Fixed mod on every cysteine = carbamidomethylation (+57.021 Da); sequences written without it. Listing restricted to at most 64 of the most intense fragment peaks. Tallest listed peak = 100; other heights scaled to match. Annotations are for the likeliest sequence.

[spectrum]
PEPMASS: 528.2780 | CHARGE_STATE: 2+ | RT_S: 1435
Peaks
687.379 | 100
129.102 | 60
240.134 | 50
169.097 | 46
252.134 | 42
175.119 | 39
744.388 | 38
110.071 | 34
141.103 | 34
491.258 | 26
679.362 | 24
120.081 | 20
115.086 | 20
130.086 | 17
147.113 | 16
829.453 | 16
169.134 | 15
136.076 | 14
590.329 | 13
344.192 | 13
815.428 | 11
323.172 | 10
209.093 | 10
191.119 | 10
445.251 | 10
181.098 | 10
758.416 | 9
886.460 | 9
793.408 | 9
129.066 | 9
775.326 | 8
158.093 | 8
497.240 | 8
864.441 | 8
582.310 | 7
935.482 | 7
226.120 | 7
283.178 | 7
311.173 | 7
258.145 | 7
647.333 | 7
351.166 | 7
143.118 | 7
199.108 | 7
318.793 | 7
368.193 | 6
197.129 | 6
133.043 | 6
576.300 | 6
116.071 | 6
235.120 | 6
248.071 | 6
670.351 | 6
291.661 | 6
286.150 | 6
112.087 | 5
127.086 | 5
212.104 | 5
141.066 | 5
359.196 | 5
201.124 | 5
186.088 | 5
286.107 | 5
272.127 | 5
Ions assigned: y1 = 175.119; y4 = 491.258; y5 = 590.329; y6 = 687.379; y6²⁺ = 344.192; y7 = 758.416; y8 = 829.453; y1-NH3 = 158.093; y2-NH3 = 286.150; y6-NH3 = 670.351; b2-H2O = 209.093; b4-H2O = 351.166; a2 = 199.108; PAA internal = 240.134; imm R-NH3 = 112.087
Peptide: EPAAPVSTQR
Posterior probability: 0.99
Could also be: none
Modified residues: none
Elemental formula: C44H74N14O16
Monoisotopic mass: 1054.5407 Da
Matched intensity: 33%
Cleavages seen: 6 of 9
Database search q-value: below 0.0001
Organism: Oryctolagus cuniculus

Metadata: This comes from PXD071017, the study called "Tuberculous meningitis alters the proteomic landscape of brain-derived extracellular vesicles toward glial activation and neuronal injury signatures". The sample material stems from Oryctolagus cuniculus. Experimental condition: material: brain-derived extracellular vesicles. Digested with trypsin. Note that the instrument was Orbitrap Exploris 240.